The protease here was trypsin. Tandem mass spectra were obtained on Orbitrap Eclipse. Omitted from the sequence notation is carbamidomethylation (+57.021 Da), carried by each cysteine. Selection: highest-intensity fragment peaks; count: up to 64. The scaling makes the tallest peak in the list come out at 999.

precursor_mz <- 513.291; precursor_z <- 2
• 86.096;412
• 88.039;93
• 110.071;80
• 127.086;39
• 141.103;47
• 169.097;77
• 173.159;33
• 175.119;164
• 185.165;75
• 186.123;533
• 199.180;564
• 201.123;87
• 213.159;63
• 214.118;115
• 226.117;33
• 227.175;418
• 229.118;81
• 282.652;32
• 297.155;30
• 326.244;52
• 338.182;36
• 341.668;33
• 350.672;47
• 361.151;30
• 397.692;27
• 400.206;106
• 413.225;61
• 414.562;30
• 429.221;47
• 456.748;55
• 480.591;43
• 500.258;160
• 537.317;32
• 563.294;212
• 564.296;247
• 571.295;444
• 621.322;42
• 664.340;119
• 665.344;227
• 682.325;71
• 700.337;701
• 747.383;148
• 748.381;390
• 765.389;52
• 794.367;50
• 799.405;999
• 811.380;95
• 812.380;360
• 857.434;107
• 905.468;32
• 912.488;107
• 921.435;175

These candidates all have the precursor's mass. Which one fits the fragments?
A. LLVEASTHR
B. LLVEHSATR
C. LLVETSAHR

A, LLVEASTHR. Compare the matched b and y ions: 12 for A, 10 for B and 10 for C.

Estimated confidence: 0.99
Assigned peaks:
86.096,Imm-L/I
110.071,Imm-H
175.119,y1
185.165,internal LV-CO
199.180,a2
201.123,internal VE-CO
213.159,internal LV
227.175,b2
229.118,internal VE
326.244,b3
341.668,y6-H2O(2+)
350.672,y6(2+)
400.206,y7(2+)
413.225,y3
456.748,y8(2+)
500.258,y4
571.295,y5
682.325,y6-H2O
700.337,y6
799.405,y7
912.488,y8
Likely co-fragmented peptide: NVM[Oxidation]TPQYR (2+, m/z 512.75): b2 214.118, y2 338.182, b3 361.151, y4 563.294, y5 664.340, y6 811.380